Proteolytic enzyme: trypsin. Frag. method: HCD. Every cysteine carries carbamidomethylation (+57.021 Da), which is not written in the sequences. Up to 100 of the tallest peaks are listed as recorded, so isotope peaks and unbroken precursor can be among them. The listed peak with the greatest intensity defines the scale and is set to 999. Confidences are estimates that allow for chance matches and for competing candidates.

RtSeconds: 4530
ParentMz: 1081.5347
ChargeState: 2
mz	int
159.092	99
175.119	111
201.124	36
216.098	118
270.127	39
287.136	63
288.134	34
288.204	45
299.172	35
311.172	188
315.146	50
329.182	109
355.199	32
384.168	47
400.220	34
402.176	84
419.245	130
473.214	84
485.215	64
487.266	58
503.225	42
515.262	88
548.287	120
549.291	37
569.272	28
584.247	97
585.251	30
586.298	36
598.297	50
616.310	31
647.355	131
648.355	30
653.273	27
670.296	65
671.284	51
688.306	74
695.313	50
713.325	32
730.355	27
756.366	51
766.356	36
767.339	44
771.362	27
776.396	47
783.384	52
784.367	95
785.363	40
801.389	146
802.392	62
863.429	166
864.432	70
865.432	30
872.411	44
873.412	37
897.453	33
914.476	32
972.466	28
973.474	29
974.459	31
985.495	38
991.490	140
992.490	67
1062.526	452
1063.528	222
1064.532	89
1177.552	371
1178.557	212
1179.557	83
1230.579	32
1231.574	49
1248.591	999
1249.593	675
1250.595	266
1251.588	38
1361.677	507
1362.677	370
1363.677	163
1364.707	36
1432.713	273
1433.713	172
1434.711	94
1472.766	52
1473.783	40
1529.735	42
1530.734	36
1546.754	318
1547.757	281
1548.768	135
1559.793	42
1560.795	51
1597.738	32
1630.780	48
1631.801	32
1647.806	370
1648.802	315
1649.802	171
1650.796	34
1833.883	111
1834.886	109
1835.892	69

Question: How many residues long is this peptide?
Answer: Number of residues: 19.

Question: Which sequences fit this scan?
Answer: ISQWTNAIADAQSEVEMLR
Certainty: confident, 99%

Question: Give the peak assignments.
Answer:
* 159.092 = Imm-W
* 175.119 = y1
* 201.124 = b2
* 216.098 = internal SQ
* 270.127 = internal WT-H2O
* 287.136 = internal TNA
* 288.134 = internal WT
* 288.204 = y2
* 299.172 = internal NAI
* 311.172 = b3-H2O
* 315.146 = internal QW
* 329.182 = b3
* 384.168 = internal SQW-H2O
* 400.220 = internal TNAI
* 402.176 = internal SQW
* 419.245 = y3
* 473.214 = internal WTNA
* 487.266 = a4
* 503.225 = internal SQWT
* 515.262 = b4
* 548.287 = y4
* 549.291 = y4 13C
* 598.297 = b5-H2O
* 616.310 = b5
* 647.355 = y5
* 648.355 = y5 13C
* 713.325 = b6-NH3
* 730.355 = b6
* 776.396 = y6
* 783.384 = b7-H2O
* 784.367 = b7-NH3
* 801.389 = b7
* 802.392 = b7 13C
* 863.429 = y7
* 864.432 = y7 13C
* 865.432 = y7 13C2
* 897.453 = b8-NH3
* 914.476 = b8
* 972.466 = y17-H2O++
* 974.459 = y8-NH3
* 991.490 = y8
* 992.490 = y8 13C
* 1062.526 = y9
* 1063.528 = y9 13C
* 1064.532 = y9 13C2
* 1177.552 = y10
* 1178.557 = y10 13C
* 1179.557 = y10 13C2
* 1230.579 = y11-H2O
* 1231.574 = y11-NH3
* 1248.591 = y11
* 1249.593 = y11 13C
* 1250.595 = y11 13C2
* 1251.588 = y11 13C3
* 1361.677 = y12
* 1362.677 = y12 13C
* 1363.677 = y12 13C2
* 1432.713 = y13
* 1433.713 = y13 13C
* 1434.711 = y13 13C2
* 1529.735 = y14-NH3
* 1530.734 = y14-NH3 13C
* 1546.754 = y14
* 1547.757 = y14 13C
* 1548.768 = y14 13C2
* 1597.738 = b15-NH3
* 1630.780 = y15-NH3
* 1647.806 = y15
* 1648.802 = y15 13C
* 1649.802 = y15 13C2
* 1650.796 = y15 13C3
* 1833.883 = y16
* 1834.886 = y16 13C
* 1835.892 = y16 13C2

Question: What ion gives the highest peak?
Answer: The ion y11 gives the peak at m/z 1248.591; it corresponds to the last 11 residues (ADAQSEVEMLR), charge 1+.

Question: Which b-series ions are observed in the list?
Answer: b2, b3, b4, b5, b6, b7 and b8.

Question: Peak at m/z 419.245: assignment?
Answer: Identity of m/z 419.245: y3 - the last 3 residues (MLR), charge 1+.